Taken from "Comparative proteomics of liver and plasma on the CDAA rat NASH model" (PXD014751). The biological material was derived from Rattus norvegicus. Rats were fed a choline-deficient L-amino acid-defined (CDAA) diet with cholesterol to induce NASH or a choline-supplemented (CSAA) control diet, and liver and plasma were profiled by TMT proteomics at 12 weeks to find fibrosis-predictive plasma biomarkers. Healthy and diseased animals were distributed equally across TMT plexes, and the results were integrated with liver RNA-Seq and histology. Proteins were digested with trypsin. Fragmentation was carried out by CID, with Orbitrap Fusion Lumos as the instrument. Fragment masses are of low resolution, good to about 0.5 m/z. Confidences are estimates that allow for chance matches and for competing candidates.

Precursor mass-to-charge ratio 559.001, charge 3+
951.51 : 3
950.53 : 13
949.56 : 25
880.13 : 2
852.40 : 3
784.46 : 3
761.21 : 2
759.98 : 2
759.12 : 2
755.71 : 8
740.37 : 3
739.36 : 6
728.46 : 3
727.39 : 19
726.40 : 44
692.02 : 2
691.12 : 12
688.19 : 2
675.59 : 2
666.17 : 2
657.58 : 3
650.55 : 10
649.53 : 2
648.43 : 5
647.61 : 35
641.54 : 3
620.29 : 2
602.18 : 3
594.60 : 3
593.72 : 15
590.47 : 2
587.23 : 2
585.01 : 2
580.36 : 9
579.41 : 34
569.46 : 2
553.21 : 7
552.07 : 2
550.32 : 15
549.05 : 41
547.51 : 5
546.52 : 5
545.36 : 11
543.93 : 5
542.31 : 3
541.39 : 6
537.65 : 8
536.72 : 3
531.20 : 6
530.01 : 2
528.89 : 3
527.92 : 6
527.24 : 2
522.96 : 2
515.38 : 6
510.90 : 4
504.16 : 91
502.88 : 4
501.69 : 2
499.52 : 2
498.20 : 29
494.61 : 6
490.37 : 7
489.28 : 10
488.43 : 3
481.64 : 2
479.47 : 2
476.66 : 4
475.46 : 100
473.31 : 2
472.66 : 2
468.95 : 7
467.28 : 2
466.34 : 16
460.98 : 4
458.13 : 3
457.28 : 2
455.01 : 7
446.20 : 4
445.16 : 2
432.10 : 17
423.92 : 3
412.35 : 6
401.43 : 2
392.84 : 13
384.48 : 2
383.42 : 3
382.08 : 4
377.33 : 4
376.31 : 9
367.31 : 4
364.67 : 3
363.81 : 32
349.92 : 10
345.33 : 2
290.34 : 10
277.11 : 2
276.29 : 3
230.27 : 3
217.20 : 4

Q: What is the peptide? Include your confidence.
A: (tmt)-HVLFPLK(tmt)SEF - high

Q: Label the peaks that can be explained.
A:
475.46: y6^2
504.16: b9^3
726.40: b4
549.05: y7^2
647.61: b7^2
579.41: b3
363.81: b4^2
949.56: y6
727.39: b4+i
432.10: b7^3
466.34: b2
950.53: y6+i
691.12: b8^2
290.34: b3^2
580.36: b3+i
739.36: y4
367.31: b1
382.08: y3
740.37: y4+i
467.28: b2+i

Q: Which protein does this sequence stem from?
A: Tyrosine--tRNA ligase, cytoplasmic (Yars1, Q4KM49), residues 266 to 275.

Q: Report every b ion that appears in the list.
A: b1, b2, b3, b4, b7, b8 and b9.

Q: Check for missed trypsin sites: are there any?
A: Yes, 1: after K7.